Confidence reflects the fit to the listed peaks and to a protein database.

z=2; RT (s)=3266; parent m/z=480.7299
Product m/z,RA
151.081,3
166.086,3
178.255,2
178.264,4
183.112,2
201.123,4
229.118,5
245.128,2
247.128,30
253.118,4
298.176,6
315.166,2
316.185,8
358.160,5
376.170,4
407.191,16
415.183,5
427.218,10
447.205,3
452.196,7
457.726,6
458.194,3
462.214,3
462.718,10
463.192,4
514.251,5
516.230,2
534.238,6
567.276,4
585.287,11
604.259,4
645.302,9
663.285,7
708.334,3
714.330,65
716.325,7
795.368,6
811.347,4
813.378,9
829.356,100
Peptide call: SPIESAEDL
Reliability: 99%
Next best: nothing close
Modified residues: none | Elemental formula: C40H65N9O18 | Monoisotopic mass: 959.4448 Da | Precursor error: +0.5 ppm | Cleavages seen: 6 of 8 | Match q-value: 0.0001
Fragment matches: y(2) (247.128) | y(3) (376.170) | y(4) (447.205) | y(5) (534.238) | y(6) (663.285) | b(3) (298.176) | b(4) (427.218) | b(5) (514.251) | b(6) (585.287) | b(7) (714.330) | b(8) (829.356) | y(2)-H2O (229.118) | y(3)-H2O (358.160) | y(5)-H2O (516.230) | b(6)-H2O (567.276) | b(8)-H2O (811.347)
Likely also present: FPDKGYSF, 2+, precursor 480.73. Ions: y(1) (166.086) | b(2) (245.128) | y(2) (253.118) | b(6) (708.334) | y(6) (716.325) | b(7) (795.368) | y(7) (813.378)

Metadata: The sample material stems from Homo sapiens. Experimental condition: material: brain tumor tissue; clinical group: medulloblastoma; extract: HLA class I immunoprecipitation (W6/32). No protease digestion was performed before the peptides were measured. Note that the data were acquired on Orbitrap Fusion Lumos with CID fragmentation.